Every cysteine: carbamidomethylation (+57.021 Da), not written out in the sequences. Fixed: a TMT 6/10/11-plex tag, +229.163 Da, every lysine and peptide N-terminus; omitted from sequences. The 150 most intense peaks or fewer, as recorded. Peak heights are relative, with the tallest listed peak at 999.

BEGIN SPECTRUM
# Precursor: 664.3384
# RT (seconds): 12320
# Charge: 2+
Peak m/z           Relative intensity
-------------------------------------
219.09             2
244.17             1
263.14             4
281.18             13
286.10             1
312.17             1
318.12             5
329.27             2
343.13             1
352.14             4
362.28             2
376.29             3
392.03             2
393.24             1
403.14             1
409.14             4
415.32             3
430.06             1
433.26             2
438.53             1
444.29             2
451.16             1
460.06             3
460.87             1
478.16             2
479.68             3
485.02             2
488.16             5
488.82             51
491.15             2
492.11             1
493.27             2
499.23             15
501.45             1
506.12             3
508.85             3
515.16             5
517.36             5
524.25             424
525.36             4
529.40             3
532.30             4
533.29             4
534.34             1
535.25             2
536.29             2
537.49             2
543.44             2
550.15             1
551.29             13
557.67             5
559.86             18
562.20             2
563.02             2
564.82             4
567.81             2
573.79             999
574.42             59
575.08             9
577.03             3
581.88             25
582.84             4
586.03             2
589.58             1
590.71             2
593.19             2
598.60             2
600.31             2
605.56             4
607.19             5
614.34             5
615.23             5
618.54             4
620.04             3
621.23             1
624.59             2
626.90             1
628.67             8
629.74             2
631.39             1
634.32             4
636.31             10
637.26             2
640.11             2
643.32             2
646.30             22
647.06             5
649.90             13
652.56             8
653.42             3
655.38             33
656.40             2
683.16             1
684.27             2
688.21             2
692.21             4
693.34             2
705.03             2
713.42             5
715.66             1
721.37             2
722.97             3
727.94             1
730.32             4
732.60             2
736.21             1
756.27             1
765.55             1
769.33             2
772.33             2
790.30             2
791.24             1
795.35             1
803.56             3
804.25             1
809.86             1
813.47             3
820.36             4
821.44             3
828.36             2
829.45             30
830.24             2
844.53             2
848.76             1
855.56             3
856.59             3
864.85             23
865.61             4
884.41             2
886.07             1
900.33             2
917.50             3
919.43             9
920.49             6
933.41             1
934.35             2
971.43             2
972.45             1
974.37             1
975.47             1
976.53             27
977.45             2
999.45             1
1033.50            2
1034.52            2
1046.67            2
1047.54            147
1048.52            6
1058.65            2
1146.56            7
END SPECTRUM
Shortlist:
1. VDGNDVFAVY	0.90
Calculated monoisotopic mass: 1326.6659 Da
Error: -2.7 ppm
Matched intensity: 11%
Source protein: 2-oxoisovalerate dehydrogenase subunit alpha, mitochondrial (Bckdha, P11960)
Residues: 294-303
Protein's organism: Rattus norvegicus
Stretches of unproven order: V1-V6, V9-Y10
Peaks accounted for:
1047.54 → b8
655.38 → precursor-H2O 2+
829.45 → b6
976.53 → b7
1048.52 → b8 isotope
977.45 → b7 isotope

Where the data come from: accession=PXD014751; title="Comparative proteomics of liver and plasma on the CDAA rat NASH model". The specimen is from Rattus norvegicus. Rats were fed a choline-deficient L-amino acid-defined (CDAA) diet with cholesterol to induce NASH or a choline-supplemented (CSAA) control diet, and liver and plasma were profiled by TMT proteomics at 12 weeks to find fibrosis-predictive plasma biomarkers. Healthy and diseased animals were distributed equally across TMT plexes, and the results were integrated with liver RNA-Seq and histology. Experimental condition: strain: Han Wistar (RjHan:WI); time: 12 weeks on diet; diet: CDAA and CSAA animals mixed in one TMT plex. The peptides result from digestion with trypsin. Instrument and fragmentation method: Orbitrap Fusion Lumos, CID. Fragment m/z values are accurate only to about 0.5.